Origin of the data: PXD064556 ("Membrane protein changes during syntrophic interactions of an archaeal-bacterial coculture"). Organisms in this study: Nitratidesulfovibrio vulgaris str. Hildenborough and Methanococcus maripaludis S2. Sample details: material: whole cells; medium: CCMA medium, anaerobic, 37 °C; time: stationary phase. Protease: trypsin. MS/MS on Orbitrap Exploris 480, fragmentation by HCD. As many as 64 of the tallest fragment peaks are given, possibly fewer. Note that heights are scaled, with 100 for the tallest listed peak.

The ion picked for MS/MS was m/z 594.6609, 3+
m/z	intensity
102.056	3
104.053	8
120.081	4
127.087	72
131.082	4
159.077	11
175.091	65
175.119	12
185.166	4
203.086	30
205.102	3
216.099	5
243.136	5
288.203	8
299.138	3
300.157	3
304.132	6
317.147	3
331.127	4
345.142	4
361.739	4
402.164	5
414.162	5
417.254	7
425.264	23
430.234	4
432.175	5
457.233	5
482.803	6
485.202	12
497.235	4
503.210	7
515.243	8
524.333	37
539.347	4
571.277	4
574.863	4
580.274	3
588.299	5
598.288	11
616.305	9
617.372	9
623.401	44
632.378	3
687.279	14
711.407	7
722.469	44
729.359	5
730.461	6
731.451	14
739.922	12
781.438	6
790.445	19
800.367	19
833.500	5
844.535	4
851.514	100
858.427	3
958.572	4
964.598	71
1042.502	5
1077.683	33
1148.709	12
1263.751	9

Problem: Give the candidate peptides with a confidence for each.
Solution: AMTGGTDALIEVVVHLR (firm)

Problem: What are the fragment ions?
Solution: {"175.119": "y1", "288.203": "y2", "425.264": "y3", "524.333": "y4", "623.401": "y5", "722.469": "y6", "361.739": "y6^2+", "851.514": "y7", "964.598": "y8", "482.803": "y8^2+", "1077.683": "y9", "539.347": "y9^2+", "574.863": "y10^2+", "1263.751": "y11", "632.378": "y11^2+", "711.407": "y13^2+", "739.922": "y14^2+", "790.445": "y15^2+", "203.086": "b2", "304.132": "b3", "833.500": "y7-18", "417.254": "y7-18^2+", "781.438": "y15-18^2+", "687.279": "b8-18", "800.367": "b9-18", "175.091": "a2", "131.082": "int. TG-28", "159.077": "int. TG", "216.099": "int. TGG", "243.136": "int. IE", "300.157": "int. DAL", "317.147": "int. TGGT", "331.127": "int. GGTD", "345.142": "int. GTDA", "102.056": "Imm-E", "104.053": "Imm-M"}